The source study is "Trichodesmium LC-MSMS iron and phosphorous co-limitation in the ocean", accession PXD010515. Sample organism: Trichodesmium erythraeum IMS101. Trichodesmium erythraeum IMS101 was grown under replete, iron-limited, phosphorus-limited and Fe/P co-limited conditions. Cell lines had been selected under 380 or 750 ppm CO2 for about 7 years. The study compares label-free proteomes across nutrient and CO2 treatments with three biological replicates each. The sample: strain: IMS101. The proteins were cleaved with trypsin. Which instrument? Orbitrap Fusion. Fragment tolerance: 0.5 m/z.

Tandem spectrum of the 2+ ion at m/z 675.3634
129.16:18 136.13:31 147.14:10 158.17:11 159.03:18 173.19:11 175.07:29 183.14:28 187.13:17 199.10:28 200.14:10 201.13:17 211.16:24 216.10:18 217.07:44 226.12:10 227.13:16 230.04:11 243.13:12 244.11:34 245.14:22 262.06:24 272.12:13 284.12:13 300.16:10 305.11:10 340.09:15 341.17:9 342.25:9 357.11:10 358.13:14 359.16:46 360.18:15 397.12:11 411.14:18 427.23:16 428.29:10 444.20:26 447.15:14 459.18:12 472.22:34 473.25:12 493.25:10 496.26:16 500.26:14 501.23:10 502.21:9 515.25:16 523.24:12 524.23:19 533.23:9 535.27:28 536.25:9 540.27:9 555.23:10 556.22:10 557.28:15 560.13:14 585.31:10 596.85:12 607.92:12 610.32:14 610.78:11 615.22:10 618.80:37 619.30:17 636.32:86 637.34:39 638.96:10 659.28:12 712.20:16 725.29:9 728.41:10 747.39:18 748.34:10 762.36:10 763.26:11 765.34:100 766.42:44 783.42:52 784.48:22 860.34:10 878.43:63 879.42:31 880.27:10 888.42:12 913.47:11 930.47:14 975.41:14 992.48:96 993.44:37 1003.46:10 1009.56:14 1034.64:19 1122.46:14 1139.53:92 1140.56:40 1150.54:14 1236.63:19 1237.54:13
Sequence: LPFNLETGGVFR (secure)
PTMs: none
Elemental formula: C63H96N16O17
Calculated monoisotopic mass: 1348.7139 Da
Bonds covered: 8 of 11
From protein: Amino acid adenylation domain (Tery_2968, Q110E8)
Protein positions: 111-122
Taxon: Trichodesmium erythraeum
Measured neutral mass: 1348.712 Da
Peak annotations:
* 765.34 = y7
* 992.48 = y9
* 1139.53 = y10
* 636.32 = y6
* 878.43 = y8
* 766.42 = y7 13C
* 1140.56 = y10 13C
* 637.34 = y6 13C
* 993.44 = y9 13C
* 618.80 = y11(2+)
* 472.22 = b4
* 879.42 = y8 13C
* 175.07 = y1
* 535.27 = y5
* 183.14 = a2
* 444.20 = a4
* 211.16 = b2
* 1236.63 = y11
* 747.39 = y7-H2O
* 340.09 = b3-H2O
* 557.28 = a5
* 975.41 = y9-NH3
* 358.13 = b3
* 1237.54 = y11 13C
* 473.25 = b4 13C
* 305.11 = y2-NH3
* 585.31 = b5
* 536.25 = y5 13C